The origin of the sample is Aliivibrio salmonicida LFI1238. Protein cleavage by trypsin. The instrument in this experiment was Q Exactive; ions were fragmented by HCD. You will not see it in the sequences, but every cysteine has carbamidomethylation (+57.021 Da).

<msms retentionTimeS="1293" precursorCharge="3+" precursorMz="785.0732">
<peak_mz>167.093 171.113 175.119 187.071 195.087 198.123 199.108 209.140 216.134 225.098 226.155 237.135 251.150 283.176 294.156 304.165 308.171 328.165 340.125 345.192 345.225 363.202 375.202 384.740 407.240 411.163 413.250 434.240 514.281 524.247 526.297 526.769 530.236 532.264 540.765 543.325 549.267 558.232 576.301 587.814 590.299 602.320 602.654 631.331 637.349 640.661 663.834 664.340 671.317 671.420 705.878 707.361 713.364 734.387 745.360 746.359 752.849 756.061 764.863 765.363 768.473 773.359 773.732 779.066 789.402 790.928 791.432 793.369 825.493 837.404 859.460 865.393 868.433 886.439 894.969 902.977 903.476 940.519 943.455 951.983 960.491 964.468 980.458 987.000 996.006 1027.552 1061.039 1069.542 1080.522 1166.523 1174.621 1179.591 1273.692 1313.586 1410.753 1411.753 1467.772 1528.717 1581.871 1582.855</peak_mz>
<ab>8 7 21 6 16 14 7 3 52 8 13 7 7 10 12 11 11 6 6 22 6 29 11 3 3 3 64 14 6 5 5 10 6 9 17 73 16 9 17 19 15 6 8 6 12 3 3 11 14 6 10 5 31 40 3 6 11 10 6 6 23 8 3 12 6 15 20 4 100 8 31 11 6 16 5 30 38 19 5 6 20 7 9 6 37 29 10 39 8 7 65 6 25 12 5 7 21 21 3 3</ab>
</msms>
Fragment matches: 175.119 -> y1 +R; 345.225 -> y3 +GL; 543.325 -> y5 +PT; 671.420 -> y6 +K; 768.473 -> y7 +P; 384.740 -> y7^2; 825.493 -> y8 +G; 413.250 -> y8^2; 940.519 -> y9 +D; 1027.552 -> y10 +S; 514.281 -> y10^2; 1174.621 -> y11 +F; 587.814 -> y11^2; 1273.692 -> y12 +V; 637.349 -> y12^2; 1410.753 -> y13 +H; 705.878 -> y13^2; 1467.772 -> y14 +G; 734.387 -> y14^2; 790.928 -> y15^2 +L; 859.460 -> y16^2 +H; 902.977 -> y17^2 +S; 960.491 -> y18^2 +D; 996.006 -> y19^2 +A; 664.340 -> y19^3; 1069.542 -> y20^2 +F; 713.364 -> y20^3; 756.061 -> y21^3 +K; 216.134 -> b2 +SK; 363.202 -> b3 +F; 434.240 -> b4 +A; 549.267 -> b5 +D; 773.359 -> b7 +SH; 886.439 -> b8 +L; 943.455 -> b9 +G; 1080.522 -> b10 +H; 540.765 -> b10^2; 1179.591 -> b11 +V; 590.299 -> b11^2; 663.834 -> b12^2 +F; 1528.717 -> b14 +SD; 764.863 -> b14^2; 793.369 -> b15^2 +G; 526.297 -> y5-17; 951.983 -> y18-17^2; 987.000 -> y19-18^2; 198.123 -> b2-18; 199.108 -> b2-17; 345.192 -> b3-18; 868.433 -> b8-18; 745.360 -> a7; 779.066 -> prec-18^3; 167.093 -> GH-28 internal; 171.113 -> LG internal; 187.071 -> AD internal; 195.087 -> GH internal; 209.140 -> HV-28 internal; 225.098 -> SH internal; 226.155 -> PK internal; 237.135 -> HV internal; 251.150 -> HL internal; 283.176 -> GPK internal; 294.156 -> GHV internal; 308.171 -> HLG internal; 340.125 -> DSH internal; 407.240 -> LGHV internal; 411.163 -> ADSH internal; 765.363 -> b14^2 isotope; 791.432 -> y15^2 isotope; 903.476 -> y17^2 isotope; 1411.753 -> y13 isotope
Best hit: SKFADSHLGHVFSDGPKPTGLR
How sure: almost certain
Mods: none | Molecular formula: C105H161N31O31 | Share of listed intensity explained: 85% | Cleavages seen: 19 of 21 | From protein: Multifunctional fusion protein (msrA, B6EQ87) | Protein positions: 328-349 | Taxon: Aliivibrio salmonicida | Order not shown by the fragments: P18-T19, G20-L21